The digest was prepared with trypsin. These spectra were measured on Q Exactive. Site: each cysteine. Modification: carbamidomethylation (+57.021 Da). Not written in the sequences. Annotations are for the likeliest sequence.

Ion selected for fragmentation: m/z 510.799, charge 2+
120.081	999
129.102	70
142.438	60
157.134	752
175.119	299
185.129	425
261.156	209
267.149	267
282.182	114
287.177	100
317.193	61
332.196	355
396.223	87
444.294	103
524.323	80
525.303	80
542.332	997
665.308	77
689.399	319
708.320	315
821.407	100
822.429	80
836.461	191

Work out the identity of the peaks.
[(261.156, "y2 +NK"), (542.332, "y5 +PLA"), (836.461, "y7 +FF"), (185.129, "b2 +AL"), (332.196, "b3 +F"), (689.399, "b6 +FPL"), (129.102, "y1-H2O"), (525.303, "y5-NH3"), (157.134, "a2"), (282.182, "internal PLA"), (396.223, "internal PLAN"), (120.081, "F immonium")]

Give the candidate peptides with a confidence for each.
ALFFPLANK, firm

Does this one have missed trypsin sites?
Missed sites: 0.

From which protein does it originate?
Membrane protein insertase YidC (yidC, Q576U0), residues 401 to 409.

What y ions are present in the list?
y2, y5 and y7.